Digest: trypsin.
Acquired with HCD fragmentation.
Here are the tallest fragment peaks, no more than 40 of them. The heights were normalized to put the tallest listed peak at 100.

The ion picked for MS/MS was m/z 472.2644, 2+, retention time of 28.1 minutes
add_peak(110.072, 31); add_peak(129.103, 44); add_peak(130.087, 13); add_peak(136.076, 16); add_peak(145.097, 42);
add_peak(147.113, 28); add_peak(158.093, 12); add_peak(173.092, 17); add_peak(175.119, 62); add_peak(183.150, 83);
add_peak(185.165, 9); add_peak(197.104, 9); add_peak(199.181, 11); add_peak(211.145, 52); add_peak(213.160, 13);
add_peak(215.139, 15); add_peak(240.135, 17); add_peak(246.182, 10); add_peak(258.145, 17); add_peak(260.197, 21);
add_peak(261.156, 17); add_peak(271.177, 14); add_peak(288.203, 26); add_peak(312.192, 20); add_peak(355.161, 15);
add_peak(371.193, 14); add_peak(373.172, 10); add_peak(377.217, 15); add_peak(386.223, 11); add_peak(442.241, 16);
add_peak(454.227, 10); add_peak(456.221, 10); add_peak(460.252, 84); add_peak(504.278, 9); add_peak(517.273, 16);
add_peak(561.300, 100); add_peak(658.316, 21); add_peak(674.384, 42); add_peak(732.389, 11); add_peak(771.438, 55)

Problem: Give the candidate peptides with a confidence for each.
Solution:
1. TAPLTPTSR (prob. 0.99)

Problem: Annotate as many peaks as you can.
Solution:
561.300 → y5
460.252 → y4
183.150 → int(PL-28)
175.119 → y1
771.438 → y7
211.145 → int(PL)
145.097 → a2
674.384 → y6
312.192 → int(PLT)
173.092 → b2
442.241 → y4-18
215.139 → int(LT)
377.217 → y7-18(2+)
158.093 → y1-17
386.223 → y7(2+)

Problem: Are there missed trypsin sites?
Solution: There are none.

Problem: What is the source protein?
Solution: Sarcoplasmic/endoplasmic reticulum calcium ATPase 3 (ATP2A3, Q93084, Homo sapiens), residues 534 to 542.

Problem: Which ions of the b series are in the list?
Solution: b2.

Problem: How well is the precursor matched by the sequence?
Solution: The m/z calculates to 472.2640, so the error is +0.8 ppm.